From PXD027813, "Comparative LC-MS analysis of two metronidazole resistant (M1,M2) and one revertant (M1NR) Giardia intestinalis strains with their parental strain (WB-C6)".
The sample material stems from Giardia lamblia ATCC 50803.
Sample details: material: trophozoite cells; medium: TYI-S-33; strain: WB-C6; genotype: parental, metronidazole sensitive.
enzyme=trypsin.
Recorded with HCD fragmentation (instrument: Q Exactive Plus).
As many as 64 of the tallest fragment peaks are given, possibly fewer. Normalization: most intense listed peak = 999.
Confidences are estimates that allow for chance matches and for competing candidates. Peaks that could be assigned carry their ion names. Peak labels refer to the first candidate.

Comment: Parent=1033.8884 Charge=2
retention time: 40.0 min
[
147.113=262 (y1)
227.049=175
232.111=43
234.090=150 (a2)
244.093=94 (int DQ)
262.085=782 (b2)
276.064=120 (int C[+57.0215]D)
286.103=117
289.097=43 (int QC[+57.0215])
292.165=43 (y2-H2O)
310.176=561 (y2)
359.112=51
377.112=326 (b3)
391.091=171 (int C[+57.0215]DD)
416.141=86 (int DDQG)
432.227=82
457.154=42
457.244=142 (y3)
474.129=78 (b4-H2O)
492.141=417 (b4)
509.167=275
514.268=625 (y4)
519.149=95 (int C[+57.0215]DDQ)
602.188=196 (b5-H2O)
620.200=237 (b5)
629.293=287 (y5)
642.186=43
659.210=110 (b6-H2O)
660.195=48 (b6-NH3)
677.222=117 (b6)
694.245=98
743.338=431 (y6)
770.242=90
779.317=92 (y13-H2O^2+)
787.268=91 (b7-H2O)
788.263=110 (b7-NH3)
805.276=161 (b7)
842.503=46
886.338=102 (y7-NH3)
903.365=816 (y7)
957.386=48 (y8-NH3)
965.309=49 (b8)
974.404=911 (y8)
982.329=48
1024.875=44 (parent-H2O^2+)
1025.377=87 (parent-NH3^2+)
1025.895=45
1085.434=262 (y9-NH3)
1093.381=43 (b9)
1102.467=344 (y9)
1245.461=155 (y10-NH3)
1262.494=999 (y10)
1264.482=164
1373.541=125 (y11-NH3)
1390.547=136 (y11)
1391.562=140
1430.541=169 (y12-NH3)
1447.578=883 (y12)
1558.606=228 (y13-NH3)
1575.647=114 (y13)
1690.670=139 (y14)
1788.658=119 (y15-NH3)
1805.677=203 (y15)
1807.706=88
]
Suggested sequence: TC[+57.0215]DDQGQC[+57.0215]QAC[+57.0215]NDGFYK
Reliability: very high
Monoisotopic mass: 2065.7564 Da; Precursor error: +2.8 ppm; Bond coverage: 15 of 16; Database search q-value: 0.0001; Stretches of unproven order: T1-C2